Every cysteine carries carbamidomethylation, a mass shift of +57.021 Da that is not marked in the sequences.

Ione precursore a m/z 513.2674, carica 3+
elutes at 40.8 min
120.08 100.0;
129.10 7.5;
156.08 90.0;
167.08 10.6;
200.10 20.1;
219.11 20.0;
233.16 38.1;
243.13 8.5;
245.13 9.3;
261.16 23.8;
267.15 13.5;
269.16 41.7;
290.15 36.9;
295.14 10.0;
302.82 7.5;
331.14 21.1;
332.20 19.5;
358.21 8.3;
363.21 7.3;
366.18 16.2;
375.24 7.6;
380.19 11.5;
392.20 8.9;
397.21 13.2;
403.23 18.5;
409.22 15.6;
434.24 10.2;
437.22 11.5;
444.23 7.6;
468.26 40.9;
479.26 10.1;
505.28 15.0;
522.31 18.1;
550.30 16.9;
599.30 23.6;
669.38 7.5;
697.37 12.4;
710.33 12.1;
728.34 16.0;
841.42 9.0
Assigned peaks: Imm-F at 120.08, y1 at 156.08, int. AQ at 200.10, int. FA at 219.11, a2 at 233.16, int. LE at 243.13, b2 at 261.16, int. FF-CO at 267.15, y2 at 269.16, int. FAA at 290.15, int. FF at 295.14, int. MAQ at 331.14, b3 at 332.20, int. AFF at 366.18, a4 at 375.24, y3-NH3 at 380.19, y3 at 397.21, b4 at 403.23, int. FAAF at 437.22, int. MAQL at 444.23, y4 at 468.26, int. AFFL at 479.26, a5 at 522.31, b5 at 550.30, y5 at 599.30, a6 at 669.38, b6 at 697.37, y6-H2O at 710.33, y6 at 728.34, y7 at 841.42
Possible identities:
#1 LFAAFFLEMAQLH	confident
PTMs: none | Molecular formula: C75H108N16O17S | Share of listed intensity explained: 87% | Bonds covered: 11 of 12 | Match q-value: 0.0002 | Protein: Beta-Ala-His dipeptidase (CNDP1, Q96KN2) | Protein's organism: Homo sapiens | Measured neutral mass: 1536.780 Da

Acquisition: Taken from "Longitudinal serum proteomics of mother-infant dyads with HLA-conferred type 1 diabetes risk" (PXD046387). Source species: Homo sapiens. The protein sample was treated with trypsin for digestion. Acquisition details: instrument Q Exactive HF, fragmentation HCD.